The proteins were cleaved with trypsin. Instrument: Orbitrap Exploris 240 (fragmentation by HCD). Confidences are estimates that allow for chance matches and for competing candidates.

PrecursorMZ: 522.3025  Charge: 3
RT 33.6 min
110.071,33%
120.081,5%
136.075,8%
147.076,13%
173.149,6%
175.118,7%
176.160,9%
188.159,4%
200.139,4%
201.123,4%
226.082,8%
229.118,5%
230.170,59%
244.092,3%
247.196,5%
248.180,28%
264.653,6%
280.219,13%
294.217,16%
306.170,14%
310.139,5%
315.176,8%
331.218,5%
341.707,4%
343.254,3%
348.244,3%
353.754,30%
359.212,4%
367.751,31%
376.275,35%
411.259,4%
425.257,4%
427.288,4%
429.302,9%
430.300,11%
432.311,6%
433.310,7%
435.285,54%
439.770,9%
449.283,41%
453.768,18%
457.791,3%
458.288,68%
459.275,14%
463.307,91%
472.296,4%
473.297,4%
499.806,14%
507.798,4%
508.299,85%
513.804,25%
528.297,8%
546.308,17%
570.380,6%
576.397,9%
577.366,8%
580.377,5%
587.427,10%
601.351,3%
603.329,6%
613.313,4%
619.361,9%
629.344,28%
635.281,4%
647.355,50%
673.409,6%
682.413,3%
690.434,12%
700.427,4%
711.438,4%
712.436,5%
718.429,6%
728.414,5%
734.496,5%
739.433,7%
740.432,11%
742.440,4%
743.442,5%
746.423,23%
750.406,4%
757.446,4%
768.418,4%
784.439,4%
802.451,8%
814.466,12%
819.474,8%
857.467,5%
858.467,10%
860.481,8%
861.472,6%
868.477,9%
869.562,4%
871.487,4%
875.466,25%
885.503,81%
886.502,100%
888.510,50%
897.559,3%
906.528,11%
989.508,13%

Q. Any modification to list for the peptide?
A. Yes, this peptide has a TMT 6/10/11-plex tag on the N-terminus and a TMT 6/10/11-plex tag on K10.

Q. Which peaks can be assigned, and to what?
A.
- y2, 463.307
- cleaved tag, 230.170
- b4, 647.355
- y1, 376.275
- b4-H2O, 629.344
- b6, 875.466
- b5, 746.423
- b3, 546.308
- b2, 459.275
- b7, 989.508
- y4, 690.434
- a4, 619.361
- y5-NH3, 802.451
- b3-H2O, 528.297
- y5, 819.474
- y4-NH3, 673.409
- a5, 718.429
- b5-H2O, 728.414
- b1, 331.218

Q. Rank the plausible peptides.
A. {"(tmt)-TQSTVENLSK(tmt)": 0.99}

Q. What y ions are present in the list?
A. y1, y2, y4 and y5.

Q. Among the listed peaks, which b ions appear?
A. b1, b2, b3, b4, b5, b6 and b7.